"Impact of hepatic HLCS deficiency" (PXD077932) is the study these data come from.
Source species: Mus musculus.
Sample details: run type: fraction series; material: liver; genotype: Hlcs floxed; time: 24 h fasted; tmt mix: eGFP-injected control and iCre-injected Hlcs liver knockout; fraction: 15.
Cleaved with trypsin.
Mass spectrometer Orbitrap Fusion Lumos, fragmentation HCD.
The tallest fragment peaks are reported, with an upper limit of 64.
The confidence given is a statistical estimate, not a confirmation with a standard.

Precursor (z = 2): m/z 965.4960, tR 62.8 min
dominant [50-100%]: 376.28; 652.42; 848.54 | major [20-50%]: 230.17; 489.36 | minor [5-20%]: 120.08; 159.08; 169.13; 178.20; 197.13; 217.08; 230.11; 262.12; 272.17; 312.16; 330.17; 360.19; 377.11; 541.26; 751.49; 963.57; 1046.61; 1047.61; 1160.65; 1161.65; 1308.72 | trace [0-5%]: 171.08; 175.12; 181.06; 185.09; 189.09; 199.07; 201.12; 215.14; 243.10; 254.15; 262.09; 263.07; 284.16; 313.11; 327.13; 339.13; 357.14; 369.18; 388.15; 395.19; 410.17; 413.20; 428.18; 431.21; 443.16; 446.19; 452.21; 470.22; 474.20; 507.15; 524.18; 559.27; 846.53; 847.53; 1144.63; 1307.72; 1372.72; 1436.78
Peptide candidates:
1) TDLTGAFNM[+15.9949]DPVYLK[+229.1629] (near certain, 99%)
PTMs: oxidation on M9 and a TMT 6/10/11-plex tag on K15
Elemental formula: C84[13C]4H137N18[15N]O27S
Calculated mass: 1928.9757 Da
Error: +0.9 ppm
Bonds covered: 10 of 14
Source protein: Aromatic-L-amino-acid decarboxylase (Ddc, O88533)
Residues: 320-334
Species: Mus musculus
Order taken from the database: T1-D2, G5-A6, F7-M9
Matched peaks:
mz,ion
848.54,y5
376.28,y1
652.42,y3
489.36,y2
230.17,whole tag
120.08,imm. F
217.08,b2
963.57,y6
1047.61,y7-CH4SO iso1
751.49,y4
1046.61,y7-CH4SO
312.16,b3-H2O
330.17,b3
1160.65,y8-CH4SO
377.11,internal NM[+15.9949]D
230.11,internal TGA
169.13,internal PV-CO
360.19,internal PVY
197.13,internal PV
262.12,internal FN
541.26,b6-H2O
159.08,internal TG
262.09,internal NM[+15.9949]
215.14,internal LT
1307.72,y9-CH4SO
524.18,internal FNM[+15.9949]D
413.20,b4-H2O
189.09,a2
559.27,b6
263.07,internal M[+15.9949]D
431.21,b4
470.22,b5-H2O
199.07,b2-H2O